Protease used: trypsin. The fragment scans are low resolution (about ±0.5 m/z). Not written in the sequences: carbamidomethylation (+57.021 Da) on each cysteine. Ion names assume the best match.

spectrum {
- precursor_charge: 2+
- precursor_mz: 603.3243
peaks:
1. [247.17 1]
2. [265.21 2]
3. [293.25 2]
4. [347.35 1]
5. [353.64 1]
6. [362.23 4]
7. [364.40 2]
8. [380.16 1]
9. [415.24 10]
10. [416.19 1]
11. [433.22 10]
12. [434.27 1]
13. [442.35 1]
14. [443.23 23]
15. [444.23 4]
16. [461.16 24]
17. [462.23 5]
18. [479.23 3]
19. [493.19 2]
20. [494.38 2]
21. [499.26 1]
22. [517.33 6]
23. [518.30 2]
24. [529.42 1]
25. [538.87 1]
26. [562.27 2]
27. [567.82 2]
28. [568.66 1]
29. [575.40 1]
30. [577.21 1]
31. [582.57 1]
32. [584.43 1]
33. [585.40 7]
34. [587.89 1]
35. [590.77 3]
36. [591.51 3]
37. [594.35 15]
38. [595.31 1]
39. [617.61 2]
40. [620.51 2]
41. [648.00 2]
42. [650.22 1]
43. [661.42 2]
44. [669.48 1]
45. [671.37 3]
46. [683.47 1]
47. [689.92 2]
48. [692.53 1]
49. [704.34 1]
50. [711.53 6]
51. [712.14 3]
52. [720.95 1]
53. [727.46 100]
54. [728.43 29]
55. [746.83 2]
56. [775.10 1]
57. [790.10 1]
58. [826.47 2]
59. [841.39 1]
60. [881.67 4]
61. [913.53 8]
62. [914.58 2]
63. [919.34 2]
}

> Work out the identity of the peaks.
m/z 517.33: y5
m/z 727.46: y7
m/z 364.40: y7++
m/z 826.47: y8
m/z 913.53: y9
m/z 479.23: b4
m/z 443.23: y4-NH3
m/z 362.23: b3-H2O
m/z 461.16: b4-H2O
m/z 671.37: b6-H2O
m/z 594.35: p-H2O++
m/z 444.23: y4-NH3 M+1
m/z 518.30: y5 M+1
m/z 914.58: y9 M+1

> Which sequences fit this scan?
EYSVPIGLEAK
Certainty: confident
Lower-ranked matches: none

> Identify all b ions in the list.
b4.